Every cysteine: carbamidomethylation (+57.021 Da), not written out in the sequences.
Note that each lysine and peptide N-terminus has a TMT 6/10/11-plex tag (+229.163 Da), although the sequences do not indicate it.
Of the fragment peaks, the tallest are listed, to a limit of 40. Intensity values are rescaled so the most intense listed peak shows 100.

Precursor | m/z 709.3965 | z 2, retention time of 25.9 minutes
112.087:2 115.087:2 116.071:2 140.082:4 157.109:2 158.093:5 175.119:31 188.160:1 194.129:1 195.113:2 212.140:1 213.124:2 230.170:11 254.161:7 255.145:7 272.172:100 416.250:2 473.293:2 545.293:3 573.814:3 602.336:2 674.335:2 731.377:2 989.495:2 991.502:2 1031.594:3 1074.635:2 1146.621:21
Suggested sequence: WEEKDPR 99%
PTMs: only the fixed ones
Calculated monoisotopic mass: 1416.7767 Da
Precursor mass error: +1.2 ppm
Matched intensity: 90%
Bond coverage: 6 of 6
From protein: NADH dehydrogenase [ubiquinone] 1 alpha subcomplex subunit 8 (Ndufa8, Q9DCJ5)
Protein positions: 48-54
Measured neutral mass: 1416.778 Da
Order not shown by the fragments: none
Fragment matches:
  175.119 y1+
  272.172 y2+
  416.250 b1+
  545.293 b2+
  674.335 b3+
  1031.594 b4+
  1146.621 b5+
  573.814 b5++
  157.109 y1-H2O+
  158.093 y1-NH3+
  254.161 y2-H2O+
  255.145 y2-NH3+
  473.293 internal-KD
  602.336 internal-EKD
  731.377 internal-EEKD
  112.087 Imm-R-NH3
  230.170 cleaved tag

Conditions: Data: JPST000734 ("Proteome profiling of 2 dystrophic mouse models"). The sample derives from Mus musculus. Digestion of the proteins employed trypsin. Fragment spectra were generated by HCD and measured on Q Exactive.